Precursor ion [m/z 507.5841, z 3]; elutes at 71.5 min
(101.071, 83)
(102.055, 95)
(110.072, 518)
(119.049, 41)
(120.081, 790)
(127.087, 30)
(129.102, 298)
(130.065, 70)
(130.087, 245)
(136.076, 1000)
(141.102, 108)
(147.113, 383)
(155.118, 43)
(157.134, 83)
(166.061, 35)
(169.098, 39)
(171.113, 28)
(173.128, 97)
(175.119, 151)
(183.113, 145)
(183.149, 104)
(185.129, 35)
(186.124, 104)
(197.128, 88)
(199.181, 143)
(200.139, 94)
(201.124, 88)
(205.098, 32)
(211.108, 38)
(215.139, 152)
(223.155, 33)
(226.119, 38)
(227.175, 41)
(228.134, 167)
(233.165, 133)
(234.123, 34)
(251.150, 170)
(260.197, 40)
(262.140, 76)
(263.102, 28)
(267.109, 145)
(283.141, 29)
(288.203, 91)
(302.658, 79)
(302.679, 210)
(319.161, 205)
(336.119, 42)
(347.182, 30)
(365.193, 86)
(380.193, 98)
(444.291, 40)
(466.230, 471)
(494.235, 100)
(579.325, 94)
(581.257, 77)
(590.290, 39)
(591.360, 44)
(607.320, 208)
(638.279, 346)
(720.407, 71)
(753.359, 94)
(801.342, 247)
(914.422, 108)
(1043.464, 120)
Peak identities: 147.113 y1 +K; 262.140 y2 +D; 319.161 y3 +G; 466.230 y4 +F; 581.257 y5 +D; 638.279 y6 +G; 801.342 y7 +Y; 914.422 y8 +I; 1043.464 y9 +E; 228.134 b2 +LN; 607.320 b5 +LHE; 720.407 b6 +I; 129.102 y1-H2O; 130.087 y1-NH3; 211.108 b2-NH3; 590.290 b5-NH3; 200.139 a2; 579.325 a5; 205.098 int(FG); 223.155 int(LH-CO); 251.150 int(LH); 263.102 int(DF); 267.109 int(HE); 336.119 int(YGD); 365.193 int(NLH); 380.193 int(LHE); 494.235 int(NLHE); 102.055 imm E; 110.072 imm H; 120.081 imm F; 136.076 imm Y
Candidate: LNLHEIYGDFGDK (98%)
Modified residues: none; Calculated mass: 1519.7307 Da; Explained intensity: 71%; Bond coverage: 10 of 12; Neutral mass: 1519.730 Da

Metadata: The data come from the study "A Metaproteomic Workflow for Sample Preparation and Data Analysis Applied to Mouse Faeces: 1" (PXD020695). The sample: organism: mouse gut metagenome; material: faeces. The enzyme used for digestion was trypsin. Measured on Q Exactive HF (HCD).